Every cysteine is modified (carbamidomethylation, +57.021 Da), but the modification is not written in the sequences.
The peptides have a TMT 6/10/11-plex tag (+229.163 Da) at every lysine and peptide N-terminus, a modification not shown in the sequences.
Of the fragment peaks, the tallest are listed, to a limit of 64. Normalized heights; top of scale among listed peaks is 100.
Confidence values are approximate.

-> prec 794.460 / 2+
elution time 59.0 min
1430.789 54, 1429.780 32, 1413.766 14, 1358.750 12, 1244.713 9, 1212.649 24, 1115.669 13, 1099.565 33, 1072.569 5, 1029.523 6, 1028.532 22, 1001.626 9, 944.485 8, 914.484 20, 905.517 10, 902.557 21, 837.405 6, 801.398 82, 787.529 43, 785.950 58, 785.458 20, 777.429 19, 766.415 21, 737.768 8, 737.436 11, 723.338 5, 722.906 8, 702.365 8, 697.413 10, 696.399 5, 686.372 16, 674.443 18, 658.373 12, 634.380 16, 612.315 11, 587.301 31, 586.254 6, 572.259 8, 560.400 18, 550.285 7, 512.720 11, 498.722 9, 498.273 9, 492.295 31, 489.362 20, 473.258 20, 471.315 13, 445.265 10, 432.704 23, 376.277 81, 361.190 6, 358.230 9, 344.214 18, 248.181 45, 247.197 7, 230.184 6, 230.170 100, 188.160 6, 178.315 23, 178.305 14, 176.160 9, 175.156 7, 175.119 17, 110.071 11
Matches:
1. NENVDLNAIK: 99%
Calculated monoisotopic mass: 1586.9034 Da
Bonds covered: 9 of 9
Residues the ladder does not order: none
Annotated peaks: 230.17 tag ion, 344.21 b1, 376.28 y1, 445.27 a2, 473.26 b2, 489.36 y2, 560.40 y3, 587.30 b3, 658.37 a4, 674.44 y4, 686.37 b4, 785.46 precursor-H2O(2+), 785.95 precursor-NH3(2+), 787.53 y5, 801.40 b5, 902.56 y6, 914.48 b6, 1001.63 y7, 1028.53 b7, 1099.57 b8, 1115.67 y8, 1212.65 b9, 1244.71 y9

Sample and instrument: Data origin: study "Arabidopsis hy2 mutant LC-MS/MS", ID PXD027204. The biological material was derived from Arabidopsis thaliana. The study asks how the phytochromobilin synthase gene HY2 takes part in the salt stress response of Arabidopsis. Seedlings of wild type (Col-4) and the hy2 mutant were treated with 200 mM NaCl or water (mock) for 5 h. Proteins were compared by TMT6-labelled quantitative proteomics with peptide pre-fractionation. Conditions of this sample: strain: Col-4; material: seedlings; genotype: wild type; medium: half-strength Murashige and Skoog, 1% sucrose, agar; fraction: 5. For digestion, trypsin was used. Precursors were fragmented using HCD; instrument: Orbitrap Fusion Lumos.